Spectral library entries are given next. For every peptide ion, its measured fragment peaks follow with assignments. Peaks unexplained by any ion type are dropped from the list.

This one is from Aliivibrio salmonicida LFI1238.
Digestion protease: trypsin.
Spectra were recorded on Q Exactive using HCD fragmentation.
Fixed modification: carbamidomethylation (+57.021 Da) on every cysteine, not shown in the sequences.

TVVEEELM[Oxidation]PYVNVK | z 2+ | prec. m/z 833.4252
129.102	19	y1-H2O
130.086	8	y1-NH3
136.076	6	imm(Y)
147.113	16	y1
171.149	5	int VV-CO
173.128	90	a2
186.124	7	int VN-CO
199.144	4	int VV
201.123	100	b2
214.119	5	int VN
229.118	28	int VE
233.128	8	int PY-CO
241.082	7	int EE-H2O
246.181	9	y2
259.092	12	int EE
261.124	13	int PY
300.192	17	b3
343.197	7	y3-NH3
358.160	12	int VEE
360.193	8	int PYV
360.224	28	y3
370.125	7	int EEE-H2O
388.135	7	int EEE
411.224	4	b4-H2O
429.235	5	b4
459.293	12	y4
474.235	14	int PYVN
487.203	6	int VEEE
558.277	3	b5
573.303	11	int PYVNV
622.356	4	y5
669.308	4	b6-H2O
702.377	4	y6-NH3
719.408	71	y6
802.447	11	y7-CH4SO
866.444	16	y7
915.529	7	y8-CH4SO
979.528	10	y8
1044.574	5	y9-CH4SO
1108.569	7	y9
1173.614	6	y10-CH4SO
1237.610	6	y10
1302.661	5	y11-CH4SO
1366.667	4	y11
1401.725	4	y12-CH4SO
Reliability: 99%